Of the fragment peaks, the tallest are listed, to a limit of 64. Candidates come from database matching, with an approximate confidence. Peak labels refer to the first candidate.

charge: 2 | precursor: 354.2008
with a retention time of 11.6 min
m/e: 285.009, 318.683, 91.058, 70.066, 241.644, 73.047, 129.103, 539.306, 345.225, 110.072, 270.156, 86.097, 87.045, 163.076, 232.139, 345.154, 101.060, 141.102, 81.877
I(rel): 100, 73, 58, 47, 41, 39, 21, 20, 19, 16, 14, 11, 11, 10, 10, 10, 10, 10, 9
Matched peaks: immonium P 70.066, immonium L/I 86.097, immonium H 110.072, a2 141.102, y2 232.139, y4++ 241.644, y5++ 270.156, y6++ 318.683, y3 345.225, y5 539.306
Best candidate: APGHLGR [very strong, 99%]
PTMs: none
Elemental formula: C30H50N12O8
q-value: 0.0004
Source protein: 3-hydroxyisobutyryl-CoA hydrolase (BATR1942_02830, A0ABN3Z7M7)
Residues: 157-163
Protein's organism: Bacillus atrophaeus

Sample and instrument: organism=Bacillus atrophaeus ATCC 9372. Experimental condition: strain: ATCC 9372; material: spores; extract: SDS-PAGE single band, trypsin digest. The enzyme used for digestion was trypsin. MS/MS acquired on Q Exactive HF.